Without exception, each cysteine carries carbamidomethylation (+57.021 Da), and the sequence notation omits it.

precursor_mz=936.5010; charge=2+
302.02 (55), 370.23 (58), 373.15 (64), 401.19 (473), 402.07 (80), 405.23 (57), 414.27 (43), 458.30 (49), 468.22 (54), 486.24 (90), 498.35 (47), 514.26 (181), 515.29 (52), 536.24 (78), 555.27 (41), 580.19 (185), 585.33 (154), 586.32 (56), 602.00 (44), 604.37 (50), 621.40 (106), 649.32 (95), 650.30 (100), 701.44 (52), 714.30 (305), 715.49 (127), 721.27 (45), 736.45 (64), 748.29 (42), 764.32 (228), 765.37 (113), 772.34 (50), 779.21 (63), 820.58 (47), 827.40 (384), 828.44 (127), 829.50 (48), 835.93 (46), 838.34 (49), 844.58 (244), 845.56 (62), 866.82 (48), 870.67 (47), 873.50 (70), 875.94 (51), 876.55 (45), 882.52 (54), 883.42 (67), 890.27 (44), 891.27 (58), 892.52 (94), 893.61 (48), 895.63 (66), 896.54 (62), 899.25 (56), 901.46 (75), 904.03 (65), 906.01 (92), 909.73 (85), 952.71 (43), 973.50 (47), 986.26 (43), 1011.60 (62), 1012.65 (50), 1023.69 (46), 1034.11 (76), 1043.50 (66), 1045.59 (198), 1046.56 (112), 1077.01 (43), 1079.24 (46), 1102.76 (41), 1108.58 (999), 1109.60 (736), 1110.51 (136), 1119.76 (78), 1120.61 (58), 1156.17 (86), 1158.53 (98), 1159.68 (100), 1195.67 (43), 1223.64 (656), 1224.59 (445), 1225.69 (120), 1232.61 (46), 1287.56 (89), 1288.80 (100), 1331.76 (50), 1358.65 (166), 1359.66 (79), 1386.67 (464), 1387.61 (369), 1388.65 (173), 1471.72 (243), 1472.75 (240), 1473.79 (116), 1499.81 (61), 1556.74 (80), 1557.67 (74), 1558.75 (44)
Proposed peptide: AIMGLYDPALLEALPER (confident, 99%)
Elemental formula: C85H138N20O25S
Explained intensity: 67%
Bonds covered: 12 of 16
Ion assignments: 1108.58 y10 | 1109.60 y10 13C | 1223.64 y11 | 401.19 y3 | 1386.67 y12 | 1224.59 y11 13C | 827.40 y7 | 1387.61 y12 13C | 714.30 y6 | 844.58 y15^2 | 1471.72 b14 | 1472.75 b14 13C | 764.32 b7 | 1045.59 b10 | 514.26 y4 | 1358.65 b13 | 585.33 y5 | 828.44 y7 13C | 715.49 y6 13C | 765.37 b7 13C | 1046.56 b10 13C | 621.40 a6 | 1158.53 b11 | 649.32 b6 | 486.24 b5 | 1287.56 b12 | 402.07 y3 13C | 1556.74 y14 | 1359.66 b13 13C | 1557.67 y14 13C | 373.15 b4 | 1011.60 y9 | 1499.81 y13 | 586.32 y5 13C | 468.22 b5-H2O | 515.29 y4 13C | 1012.65 y9 13C | 458.30 a5

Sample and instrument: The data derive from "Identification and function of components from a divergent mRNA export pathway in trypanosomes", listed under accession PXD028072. Material from Trypanosoma cruzi Dm28c was analysed. Sample conditions: strain: Dm28c; genotype: wild type. Proteolysis: trypsin. Tandem mass spectra were obtained on LTQ Orbitrap XL ETD. MS2 resolution: low (0.5 m/z tolerance).